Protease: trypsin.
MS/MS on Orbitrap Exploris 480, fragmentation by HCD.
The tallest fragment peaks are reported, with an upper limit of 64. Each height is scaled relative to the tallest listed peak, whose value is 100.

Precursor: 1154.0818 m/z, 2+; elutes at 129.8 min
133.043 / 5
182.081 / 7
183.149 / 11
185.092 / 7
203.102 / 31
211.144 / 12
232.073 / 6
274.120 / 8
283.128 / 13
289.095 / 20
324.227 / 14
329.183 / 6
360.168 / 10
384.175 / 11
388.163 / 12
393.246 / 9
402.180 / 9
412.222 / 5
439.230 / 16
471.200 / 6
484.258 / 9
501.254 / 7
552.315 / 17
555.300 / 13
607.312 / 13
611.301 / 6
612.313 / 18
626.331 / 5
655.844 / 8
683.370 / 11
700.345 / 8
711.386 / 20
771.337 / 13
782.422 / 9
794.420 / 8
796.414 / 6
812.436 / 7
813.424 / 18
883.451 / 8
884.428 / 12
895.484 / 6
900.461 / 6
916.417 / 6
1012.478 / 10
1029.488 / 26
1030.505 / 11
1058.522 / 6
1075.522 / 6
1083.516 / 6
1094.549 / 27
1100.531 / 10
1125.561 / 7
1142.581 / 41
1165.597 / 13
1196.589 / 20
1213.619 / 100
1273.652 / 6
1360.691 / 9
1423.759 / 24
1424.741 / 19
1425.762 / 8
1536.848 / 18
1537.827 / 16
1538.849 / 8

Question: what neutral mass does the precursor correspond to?
Multiplying (m/z − 1.00728) by 2 gives a neutral mass of 2306.149 Da.

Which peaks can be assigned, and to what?
182.081 = y1 +Y, 283.128 = y2 +T, 384.175 = y3 +T, 611.301 = y6 +AGV, 771.337 = y7 +C[+57.0215], 884.428 = y8 +L, 1094.549 = y10 +PI, 1165.597 = y11 +A, 211.144 = b2 +LP, 552.315 = b5 +QNV, 813.424 = b7 +NF, 900.461 = b8 +S, 1029.488 = b9 +E, 1142.581 = b10 +I, 1213.619 = b11 +A, 1423.759 = b13 +PI, 1536.848 = b14 +L, 796.414 = b7-NH3, 1012.478 = b9-NH3, 1125.561 = b10-NH3, 1196.589 = b11-NH3, 183.149 = a2, 185.092 = internal-TT-H2O, 203.102 = internal-TT, 232.073 = internal-C[+57.0215]A, 274.120 = internal-LC[+57.0215], 289.095 = internal-C[+57.0215]AG, 324.227 = internal-PIL, 329.183 = internal-AGVT, 388.163 = internal-C[+57.0215]AGV, 402.180 = internal-LC[+57.0215]AG, 439.230 = internal-PQNV, 484.258 = internal-PILC[+57.0215], 612.313 = internal-PILC[+57.0215]AG, 700.345 = internal-PQNVNF, 133.043 = immonium C(cam)

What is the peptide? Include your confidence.
LPQNVNFSEIAPILC[+57.0215]AGVTTY [99%]

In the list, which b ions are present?
b2, b5, b7, b8, b9, b10, b11, b13 and b14.